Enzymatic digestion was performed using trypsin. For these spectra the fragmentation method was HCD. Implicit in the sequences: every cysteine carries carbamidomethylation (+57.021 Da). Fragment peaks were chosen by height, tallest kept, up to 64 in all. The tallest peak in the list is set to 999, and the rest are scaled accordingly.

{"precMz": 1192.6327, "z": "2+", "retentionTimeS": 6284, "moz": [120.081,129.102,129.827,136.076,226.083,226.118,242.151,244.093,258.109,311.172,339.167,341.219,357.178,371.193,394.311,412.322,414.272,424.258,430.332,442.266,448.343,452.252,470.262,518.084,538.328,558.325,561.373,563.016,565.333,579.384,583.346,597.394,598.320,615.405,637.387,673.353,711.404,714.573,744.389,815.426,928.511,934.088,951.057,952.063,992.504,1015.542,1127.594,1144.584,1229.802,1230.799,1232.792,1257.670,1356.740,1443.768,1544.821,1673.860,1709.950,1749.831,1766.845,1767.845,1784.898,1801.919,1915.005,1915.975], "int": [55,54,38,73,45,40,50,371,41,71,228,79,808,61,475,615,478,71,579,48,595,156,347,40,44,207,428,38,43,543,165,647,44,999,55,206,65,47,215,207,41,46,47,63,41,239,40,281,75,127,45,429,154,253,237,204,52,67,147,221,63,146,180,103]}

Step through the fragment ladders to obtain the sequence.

For the precursor at m/z 1192.6327 in charge state 2+, the neutral mass is 2383.251 Da.

Stepping through the y ions from the C-terminus, beginning from water plus a proton (19.018):
y ion 414.272: +395.254 = a gap, left open
y ion 558.325: +144.053 = possibly G + S (order not shown)
y ion 673.353: +115.028 = D
y ion 744.389: +71.036 = A
y ion 815.426: +71.037 = A
y ion 928.511: +113.085 = L/I
y ion 1015.542: +87.031 = S
y ion 1144.584: +129.042 = E
y ion 1257.670: +113.086 = L/I
y ion 1356.740: +99.070 = V
y ion 1443.768: +87.028 = S
y ion 1544.821: +101.053 = T
y ion 1673.860: +129.039 = E
y ion 1801.919: +128.059 = Q
y ion 1915.005: +113.086 = L/I
Between the last y ion and the whole peptide (MH+): 469.25 = a gap, left open

For the b series, read from the N-terminus and start from a proton (1.007):
b2 244.093: +243.086 = possibly D + Q, or E + N, or G + W (order not shown)
b3 357.178: +113.085 = L/I
b4 470.262: +113.084 = L/I
b5 583.346: +113.084 = L/I
b6 711.404: +128.058 = Q
b ion 1127.594: +416.190 = a gap, left open

Together the steps give (243.086 Da)LLLQETSVLESLAAD(144.053 Da)(395.254 Da), with each open stretch written as its mass. L = Leu or Ile.

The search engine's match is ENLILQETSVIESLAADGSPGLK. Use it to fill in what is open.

Gap 243.086 -> EN (243.086)
Gap 144.053 -> GS (144.053)
Gap 395.254 -> PGLK (395.253)
The peptide's calculated mass is 2383.248 Da.

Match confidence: 99%
Matched peaks:
- 414.272: y4
- 558.325: y6
- 673.353: y7
- 744.389: y8
- 815.426: y9
- 928.511: y10
- 1015.542: y11
- 1144.584: y12
- 1257.670: y13
- 1356.740: y14
- 1443.768: y15
- 1544.821: y16
- 1673.860: y17
- 1801.919: y18
- 1915.005: y19
- 244.093: b2
- 357.178: b3
- 470.262: b4
- 583.346: b5
- 711.404: b6
- 1127.594: b10
- 129.102: y1-H2O
- 1784.898: y18-NH3
- 226.083: b2-H2O
- 339.167: b3-H2O
- 452.252: b4-H2O
- 565.333: b5-H2O
- 442.266: a4
- 242.151: internal LQ
- 258.109: internal QE
- 341.219: internal NLI
- 371.193: internal LQE